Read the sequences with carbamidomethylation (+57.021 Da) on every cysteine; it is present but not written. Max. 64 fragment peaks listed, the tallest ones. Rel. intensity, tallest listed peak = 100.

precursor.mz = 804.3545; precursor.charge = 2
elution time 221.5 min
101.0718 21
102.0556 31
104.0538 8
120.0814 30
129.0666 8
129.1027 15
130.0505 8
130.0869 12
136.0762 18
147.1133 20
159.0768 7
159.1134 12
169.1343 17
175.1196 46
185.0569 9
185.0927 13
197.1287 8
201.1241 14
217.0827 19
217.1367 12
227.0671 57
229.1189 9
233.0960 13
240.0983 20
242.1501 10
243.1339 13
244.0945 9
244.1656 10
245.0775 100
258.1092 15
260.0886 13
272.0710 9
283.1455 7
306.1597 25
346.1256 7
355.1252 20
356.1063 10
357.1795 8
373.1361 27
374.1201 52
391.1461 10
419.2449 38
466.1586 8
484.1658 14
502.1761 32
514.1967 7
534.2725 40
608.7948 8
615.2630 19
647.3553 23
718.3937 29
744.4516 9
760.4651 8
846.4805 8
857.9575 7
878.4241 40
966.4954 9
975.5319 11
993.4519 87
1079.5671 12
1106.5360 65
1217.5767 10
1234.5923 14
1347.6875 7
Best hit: [Carbamyl]-SDQQLDCALDLMR (prob. 90%)
Modifications: carbamylation on the N-terminus; Molecular formula: C63H106N20O25S2; Mass error: -8.4 ppm; Intensity explained: 36%; Protein: F-actin-capping protein subunit beta (CAPZB, P47756); Neutral mass: 1606.694 Da
Peak annotations:
101.0718 21 <imm(Q)>
102.0556 31 <?>
104.0538 8 <imm(M)>
120.0814 30 <?>
129.0666 8 <?>
129.1027 15 <?>
130.0505 8 <?>
130.0869 12 <?>
136.0762 18 <?>
147.1133 20 <?>
159.0768 7 <?>
159.1134 12 <?>
169.1343 17 <?>
175.1196 46 <y1+>
185.0569 9 <?>
185.0927 13 <?>
197.1287 8 <?>
201.1241 14 <?>
217.0827 19 <?>
217.1367 12 <?>
227.0671 57 <?>
229.1189 9 <?>
233.0960 13 <?>
240.0983 20 <?>
242.1501 10 <?>
243.1339 13 <?>
244.0945 9 <?>
244.1656 10 <?>
245.0775 100 <?>
258.1092 15 <?>
260.0886 13 <?>
272.0710 9 <?>
283.1455 7 <?>
306.1597 25 <y2+>
346.1256 7 <?>
355.1252 20 <?>
356.1063 10 <?>
357.1795 8 <int. QLD>
373.1361 27 <?>
374.1201 52 <?>
391.1461 10 <?>
419.2449 38 <y3+>
466.1586 8 <?>
484.1658 14 <?>
502.1761 32 <?>
514.1967 7 <?>
534.2725 40 <y4+>
608.7948 8 <y10-H2O++>
615.2630 19 <?>
647.3553 23 <y5+>
718.3937 29 <y6+>
744.4516 9 <?>
760.4651 8 <?>
846.4805 8 <?>
857.9575 7 <?>
878.4241 40 <y7+>
966.4954 9 <?>
975.5319 11 <?>
993.4519 87 <y8+>
1079.5671 12 <?>
1106.5360 65 <y9+>
1217.5767 10 <y10-NH3+>
1234.5923 14 <y10+>
1347.6875 7 <?>

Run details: Material from Homo sapiens was analysed. Conditions of this sample: material: cells; extract: HLA class I bound peptides (immunoprecipitation); fraction: SCX fraction 1. The technique used to fragment the peptides was HCD.